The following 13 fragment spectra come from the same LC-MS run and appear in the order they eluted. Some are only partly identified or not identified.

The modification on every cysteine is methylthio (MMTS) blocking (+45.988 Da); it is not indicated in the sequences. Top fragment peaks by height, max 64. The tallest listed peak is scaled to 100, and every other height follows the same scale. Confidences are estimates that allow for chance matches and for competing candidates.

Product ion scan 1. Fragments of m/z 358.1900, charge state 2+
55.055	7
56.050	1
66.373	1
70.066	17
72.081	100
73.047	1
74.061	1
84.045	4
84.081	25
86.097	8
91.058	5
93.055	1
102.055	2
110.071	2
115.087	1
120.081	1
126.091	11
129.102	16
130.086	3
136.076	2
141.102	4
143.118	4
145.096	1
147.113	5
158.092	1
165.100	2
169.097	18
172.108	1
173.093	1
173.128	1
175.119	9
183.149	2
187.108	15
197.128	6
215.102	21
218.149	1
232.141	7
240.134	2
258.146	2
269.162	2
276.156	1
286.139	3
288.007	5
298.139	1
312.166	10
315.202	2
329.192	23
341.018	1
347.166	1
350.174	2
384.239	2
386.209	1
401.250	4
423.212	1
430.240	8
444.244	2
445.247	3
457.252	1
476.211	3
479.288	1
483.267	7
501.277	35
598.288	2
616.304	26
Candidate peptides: {"VDATPGR": "very strong"}
Elemental formula: C29H50N10O11
Protein's organism: Saccharomyces cerevisiae
Assigned peaks: Imm-V (72.081), y5 (501.277), y6 (616.304), y3 (329.192), b2 (215.102), Imm-P (70.066), a2 (187.108), y3-17 (312.166), y1 (175.119), y4 (430.240), y5-18 (483.267), y2 (232.141), b3 (286.139), a3 (258.146), y6-18 (598.288), Imm-T (74.061), internal-AT (173.093), y1-17 (158.092), internal-AT-28 (145.096)

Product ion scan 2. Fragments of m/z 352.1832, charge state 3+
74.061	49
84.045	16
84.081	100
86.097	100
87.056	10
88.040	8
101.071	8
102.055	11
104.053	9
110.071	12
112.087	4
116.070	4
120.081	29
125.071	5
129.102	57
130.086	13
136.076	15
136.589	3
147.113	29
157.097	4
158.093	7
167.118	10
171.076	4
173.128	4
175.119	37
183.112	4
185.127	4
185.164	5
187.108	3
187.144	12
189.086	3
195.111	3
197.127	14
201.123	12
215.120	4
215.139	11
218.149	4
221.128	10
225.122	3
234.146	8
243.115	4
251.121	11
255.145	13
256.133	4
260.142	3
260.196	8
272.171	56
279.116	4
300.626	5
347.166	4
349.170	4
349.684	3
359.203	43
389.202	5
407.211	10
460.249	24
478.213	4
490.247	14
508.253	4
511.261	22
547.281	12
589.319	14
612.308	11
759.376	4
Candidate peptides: {"KMFTSTSPR": "very strong"}
Elemental formula: C45H75N13O14S
Protein's organism: Saccharomyces cerevisiae
Assigned peaks: Imm-K-17 (84.081), y2 (272.171), Imm-T (74.061), y3 (359.203), y1 (175.119), Imm-F (120.081), y4 (460.249), b4-18 (490.247), y2-17 (255.145), y5 (547.281), b3 (407.211), Imm-M (104.053), y1-17 (158.093), b3-18 (389.202), b2-17 (243.115), Imm-R-17 (112.087), b4 (508.253), b2 (260.142), y2^2 (136.589)

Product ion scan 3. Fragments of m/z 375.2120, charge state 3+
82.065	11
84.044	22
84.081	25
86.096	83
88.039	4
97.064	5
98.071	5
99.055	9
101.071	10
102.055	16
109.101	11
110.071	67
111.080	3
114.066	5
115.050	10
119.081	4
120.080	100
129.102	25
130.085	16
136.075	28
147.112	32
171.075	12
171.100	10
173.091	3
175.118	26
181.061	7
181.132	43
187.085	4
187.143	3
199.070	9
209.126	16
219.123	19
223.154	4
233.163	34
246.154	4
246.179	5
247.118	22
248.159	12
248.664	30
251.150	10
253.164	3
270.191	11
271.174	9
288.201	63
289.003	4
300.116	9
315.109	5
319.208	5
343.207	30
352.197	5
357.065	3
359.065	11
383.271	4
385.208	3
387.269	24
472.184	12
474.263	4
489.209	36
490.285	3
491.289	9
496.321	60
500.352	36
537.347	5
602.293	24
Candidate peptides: {"LRIPGEDPAR": "strong"}
Elemental formula: C48H82N16O15
Protein's organism: Saccharomyces cerevisiae
Assigned peaks: Imm-L/I (86.096), y3 (343.207), y1 (175.118), Imm-E-18 (84.044), Imm-E (102.055), b2 (270.191), b5 (537.347), b3 (383.271), Imm-D (88.039), y2 (246.154), b2-17 (253.164)

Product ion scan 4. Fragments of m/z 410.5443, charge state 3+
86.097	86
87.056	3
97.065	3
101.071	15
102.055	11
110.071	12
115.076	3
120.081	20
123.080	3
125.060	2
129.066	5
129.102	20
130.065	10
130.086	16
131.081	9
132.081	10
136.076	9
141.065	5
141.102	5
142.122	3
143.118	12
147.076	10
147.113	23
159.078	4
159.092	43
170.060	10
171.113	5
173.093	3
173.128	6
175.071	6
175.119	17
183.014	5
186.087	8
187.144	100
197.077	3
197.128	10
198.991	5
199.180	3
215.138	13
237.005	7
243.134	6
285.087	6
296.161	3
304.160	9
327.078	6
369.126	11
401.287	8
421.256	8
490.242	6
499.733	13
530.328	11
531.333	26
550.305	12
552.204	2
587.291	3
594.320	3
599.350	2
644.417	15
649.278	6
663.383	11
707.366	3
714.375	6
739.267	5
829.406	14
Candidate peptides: {"TLWDDTHTIK": "very strong"}
Elemental formula: C55H84N14O18
Protein's organism: Saccharomyces cerevisiae
Assigned peaks: a2 (187.144), Imm-L/I (86.097), Imm-W (159.092), y1 (147.113), y1-18 (129.102), y1-17 (130.086), y7 (829.406), b2 (215.138), y8-17^2 (499.733), Imm-H (110.071), b2-18 (197.128), y6 (714.375), y5 (599.350)

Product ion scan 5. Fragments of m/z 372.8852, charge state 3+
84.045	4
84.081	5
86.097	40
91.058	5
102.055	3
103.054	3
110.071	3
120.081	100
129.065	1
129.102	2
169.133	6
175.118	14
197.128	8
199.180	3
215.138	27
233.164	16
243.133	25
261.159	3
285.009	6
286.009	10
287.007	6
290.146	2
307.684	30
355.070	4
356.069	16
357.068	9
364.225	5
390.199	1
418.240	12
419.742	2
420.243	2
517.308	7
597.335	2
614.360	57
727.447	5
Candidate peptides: {"FLEIPVKDR": "very strong"}
Elemental formula: C52H85N13O14
Protein's organism: Saccharomyces cerevisiae
Assigned peaks: Imm-F (120.081), y5 (614.360), Imm-L/I (86.097), y5^2 (307.684), internal-LE-28 (215.138), internal-LE (243.133), a2 (233.164), y1 (175.118), y3 (418.240), internal-PV (197.128), y4 (517.308), internal-PV-28 (169.133), y6^2 (364.225), Imm-K-17 (84.081), y6 (727.447), Imm-E-18 (84.045), b2 (261.159), Imm-E (102.055), y2 (290.146), y5-17 (597.335), y7-18^2 (419.742), b3 (390.199)

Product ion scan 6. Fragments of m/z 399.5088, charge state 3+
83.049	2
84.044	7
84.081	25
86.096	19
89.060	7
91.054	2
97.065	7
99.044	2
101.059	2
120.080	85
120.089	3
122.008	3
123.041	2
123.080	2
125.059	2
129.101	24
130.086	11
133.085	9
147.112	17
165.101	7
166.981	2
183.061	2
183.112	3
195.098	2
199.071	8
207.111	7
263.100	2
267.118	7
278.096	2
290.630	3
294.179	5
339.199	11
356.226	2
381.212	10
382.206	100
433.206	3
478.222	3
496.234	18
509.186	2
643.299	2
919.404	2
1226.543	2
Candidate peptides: {"CKEFFDSFK": "very strong"}
Elemental formula: C55H77N11O15S2
Protein's organism: Saccharomyces cerevisiae
Assigned peaks: Imm-F (120.080), Imm-K-17 (84.081), y1-18 (129.101), y4 (496.234), y1 (147.112), y1-17 (130.086), y3 (381.212), Imm-E-18 (84.044), y2 (294.179), a1 (122.008), y4-18 (478.222), b2 (278.096), y7 (919.404), y5 (643.299)

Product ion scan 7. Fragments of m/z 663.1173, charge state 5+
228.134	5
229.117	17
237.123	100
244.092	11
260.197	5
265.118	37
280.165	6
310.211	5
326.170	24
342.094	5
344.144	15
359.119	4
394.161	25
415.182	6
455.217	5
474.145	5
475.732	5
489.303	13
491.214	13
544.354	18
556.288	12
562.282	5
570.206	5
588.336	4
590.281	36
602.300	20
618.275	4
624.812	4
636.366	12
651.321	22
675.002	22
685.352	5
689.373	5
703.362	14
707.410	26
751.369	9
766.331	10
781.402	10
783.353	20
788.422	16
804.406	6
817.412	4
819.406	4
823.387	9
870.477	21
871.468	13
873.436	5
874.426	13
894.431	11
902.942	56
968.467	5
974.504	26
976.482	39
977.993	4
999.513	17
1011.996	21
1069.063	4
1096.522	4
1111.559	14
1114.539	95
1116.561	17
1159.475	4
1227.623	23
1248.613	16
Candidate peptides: {"TYEPVLNEDDLAFGGEANKHHWEDLQKR": "very strong"}
Elemental formula: C146H215N41O48
Protein's organism: Saccharomyces cerevisiae
Assigned peaks: a2 (237.123), y15^2 (902.942), y16^2 (976.482), b2 (265.118), b5 (590.281), y7 (974.504), b3 (394.161), internal-EPV (326.170), y16^3 (651.321), y17^3 (675.002), y17^2 (1011.996), y15^3 (602.300), y4 (544.354), internal-DL (229.117), y9 (1248.613), y6 (788.422), internal-DDL (344.144), b6 (703.362), y8 (1111.559), b4 (491.214), y14^2 (874.426), y8^2 (556.288), internal-NE (244.092), y15-17^2 (894.431), y12^2 (781.402), internal-DDLA (415.182), internal-LN (228.134), b6-18 (685.352), internal-NEDD (474.145), a5 (562.282), internal-PVL (310.211), b7 (817.412), y9^2 (624.812), b10-17 (1159.475), internal-NED (359.119)

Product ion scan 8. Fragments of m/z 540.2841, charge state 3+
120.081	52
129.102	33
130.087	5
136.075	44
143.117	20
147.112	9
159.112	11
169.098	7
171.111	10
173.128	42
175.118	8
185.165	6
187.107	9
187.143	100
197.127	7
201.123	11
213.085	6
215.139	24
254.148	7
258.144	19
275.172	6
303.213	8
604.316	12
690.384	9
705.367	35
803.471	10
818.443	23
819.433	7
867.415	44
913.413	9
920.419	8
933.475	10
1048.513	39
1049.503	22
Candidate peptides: {"VSLGTIDDITWDRK": "very strong"}
Elemental formula: C71H115N19O24
Protein's organism: Saccharomyces cerevisiae
Assigned peaks: y8 (1048.513), y5 (705.367), y1-18 (129.102), y6 (818.443), internal-SLG (258.144), y4 (604.316), a2 (159.112), y7 (933.475), b2 (187.107), y1 (147.112), y2 (303.213), b2-18 (169.098), y1-17 (130.087)

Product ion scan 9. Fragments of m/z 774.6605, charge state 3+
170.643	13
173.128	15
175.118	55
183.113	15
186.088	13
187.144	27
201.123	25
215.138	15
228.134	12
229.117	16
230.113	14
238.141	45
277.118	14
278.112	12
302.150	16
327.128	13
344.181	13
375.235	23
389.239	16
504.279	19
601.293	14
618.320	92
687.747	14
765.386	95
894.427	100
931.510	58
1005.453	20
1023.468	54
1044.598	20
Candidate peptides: {"FSDDEVTQDDFEEFNETVR": "strong"}
Elemental formula: C99H140N24O41
Protein's organism: Saccharomyces cerevisiae
Assigned peaks: y7 (894.427), y6 (765.386), y5 (618.320), y1 (175.118), y8 (1023.468), internal-VT (201.123), y3 (375.235), y8-18 (1005.453), y4 (504.279), internal-EV (229.117), internal-VT-28 (173.128), internal-VT-18 (183.113), y5-17 (601.293), internal-TQ (230.113), internal-FE (277.118)

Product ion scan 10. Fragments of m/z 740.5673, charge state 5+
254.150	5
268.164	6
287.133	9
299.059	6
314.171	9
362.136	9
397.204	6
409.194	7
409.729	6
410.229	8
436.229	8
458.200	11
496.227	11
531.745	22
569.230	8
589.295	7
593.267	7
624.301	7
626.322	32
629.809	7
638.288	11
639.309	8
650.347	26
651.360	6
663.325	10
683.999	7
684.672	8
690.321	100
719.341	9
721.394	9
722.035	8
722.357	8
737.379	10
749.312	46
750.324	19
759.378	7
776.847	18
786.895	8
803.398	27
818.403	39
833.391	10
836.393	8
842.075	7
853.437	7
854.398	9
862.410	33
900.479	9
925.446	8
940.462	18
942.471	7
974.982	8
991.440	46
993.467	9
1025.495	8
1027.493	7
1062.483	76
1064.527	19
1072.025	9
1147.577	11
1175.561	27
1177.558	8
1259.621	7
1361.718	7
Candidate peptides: {"GDREYQLEALTEMLTGQKPTGPGGAASHLPNAM(+15.99)NK": "strong"}
Elemental formula: C156H252N46O54S2
Protein's organism: Saccharomyces cerevisiae
Assigned peaks: y6 (690.321), b9 (1062.483), b8 (991.440), b6 (749.312), y17^2 (818.403), b7 (862.410), y6-64 (626.322), y7 (803.398), b10 (1175.561), b9^2 (531.745), y8 (940.462), b8^2 (496.227), y23^2 (1147.577), b4 (458.200), internal-LEA (314.171), internal-TEM (362.136), y15^2 (719.341), internal-TGQ (287.133), b19-18^2 (1072.025), y20^2 (974.982), y21^2 (1025.495), p^4 (925.446), y5 (593.267), y9 (1027.493), b11-18^2 (629.809), y25^3 (842.075), y21^3 (683.999)

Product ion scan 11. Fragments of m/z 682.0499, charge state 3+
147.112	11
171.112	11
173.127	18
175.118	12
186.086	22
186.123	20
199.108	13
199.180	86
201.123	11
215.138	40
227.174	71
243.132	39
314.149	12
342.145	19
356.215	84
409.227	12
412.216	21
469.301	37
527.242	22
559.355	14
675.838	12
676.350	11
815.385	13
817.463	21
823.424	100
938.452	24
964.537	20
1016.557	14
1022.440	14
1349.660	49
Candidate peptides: {"IIELILPTNVDPEAELHK": "strong"}
Elemental formula: C93H154N22O29
Protein's organism: Saccharomyces cerevisiae
Assigned peaks: y7 (823.424), a2 (199.180), b3 (356.215), b2 (227.174), y12 (1349.660), internal-IE-28 (215.138), internal-IE (243.132), b4 (469.301), y8 (938.452), internal-PTNVD (527.242), y7^2 (412.216), internal-PT (199.108), y1 (147.112), internal-PT-28 (171.112)

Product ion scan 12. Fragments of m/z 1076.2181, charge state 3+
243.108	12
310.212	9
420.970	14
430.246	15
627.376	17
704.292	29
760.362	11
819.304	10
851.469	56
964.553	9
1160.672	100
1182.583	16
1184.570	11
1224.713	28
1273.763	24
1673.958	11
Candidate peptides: {"NQQEFILDPQYEADYVIPVLPGSHLNVK": "weak"}
Assigned peaks: y11 (1160.672), y8 (851.469), y12 (1273.763), b2 (243.108), b6 (760.362), y9 (964.553), internal-VIP (310.212)

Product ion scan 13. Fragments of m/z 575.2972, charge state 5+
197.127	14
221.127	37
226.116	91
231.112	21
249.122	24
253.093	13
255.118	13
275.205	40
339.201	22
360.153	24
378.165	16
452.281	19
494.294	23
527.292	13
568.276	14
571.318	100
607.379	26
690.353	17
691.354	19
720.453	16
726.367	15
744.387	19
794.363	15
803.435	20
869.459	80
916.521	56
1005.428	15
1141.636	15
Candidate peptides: {"FTEFAAEIEHDVQTLPQILYHDKK": "strong"}
Elemental formula: C132H198N32O40
Protein's organism: Saccharomyces cerevisiae
Assigned peaks: y9^2 (571.318), internal-PQ (226.116), y7 (916.521), y2 (275.205), a2 (221.127), b2 (249.122), b3-18 (360.153), internal-LPQ (339.201), b2-18 (231.112), y6 (803.435), internal-LPQI (452.281), y5 (690.353), b3 (378.165), y9 (1141.636), y4 (527.292), internal-HD (253.093)

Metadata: The analysed material came from Saccharomyces cerevisiae. Recorded for this sample: material: whole cell lysate, affinity pulldown eluate; medium: YPD; time: mid-exponential phase. The peptides come from proteins digested with trypsin. Spectra were acquired on Q Exactive.